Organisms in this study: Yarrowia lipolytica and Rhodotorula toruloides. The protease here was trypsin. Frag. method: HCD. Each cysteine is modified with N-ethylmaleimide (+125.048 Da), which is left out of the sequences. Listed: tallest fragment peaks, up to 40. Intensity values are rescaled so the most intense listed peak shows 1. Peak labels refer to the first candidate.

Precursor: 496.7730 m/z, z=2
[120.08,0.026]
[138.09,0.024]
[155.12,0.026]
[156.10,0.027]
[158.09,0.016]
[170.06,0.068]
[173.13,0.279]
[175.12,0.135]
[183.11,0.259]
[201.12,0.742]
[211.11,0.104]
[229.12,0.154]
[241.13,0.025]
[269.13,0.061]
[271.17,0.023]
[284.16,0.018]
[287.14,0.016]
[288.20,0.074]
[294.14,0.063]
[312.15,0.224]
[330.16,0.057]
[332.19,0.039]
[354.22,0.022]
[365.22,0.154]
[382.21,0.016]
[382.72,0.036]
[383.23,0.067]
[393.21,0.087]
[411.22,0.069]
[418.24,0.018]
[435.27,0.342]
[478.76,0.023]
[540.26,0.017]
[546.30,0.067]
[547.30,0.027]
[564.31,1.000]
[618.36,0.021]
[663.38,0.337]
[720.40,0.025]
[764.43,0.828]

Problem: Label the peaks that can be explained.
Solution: 175.12: y1 | 288.20: y2 | 435.27: y3 | 564.31: y4 | 663.38: y5 | 332.19: y5²⁺ | 764.43: y6 | 382.72: y6²⁺ | 229.12: b2 | 330.16: b3 | 158.09: y1-NH3 | 271.17: y2-NH3 | 418.24: y3-NH3 | 546.30: y4-H2O | 211.11: b2-H2O | 312.15: b3-H2O | 411.22: b4-H2O | 540.26: b5-H2O | 201.12: a2 | 120.08: imm(F)

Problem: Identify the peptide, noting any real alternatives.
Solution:
1. EVTVEFLR, confident, 99%

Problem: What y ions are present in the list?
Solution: y1, y2, y3, y4, y5 and y6.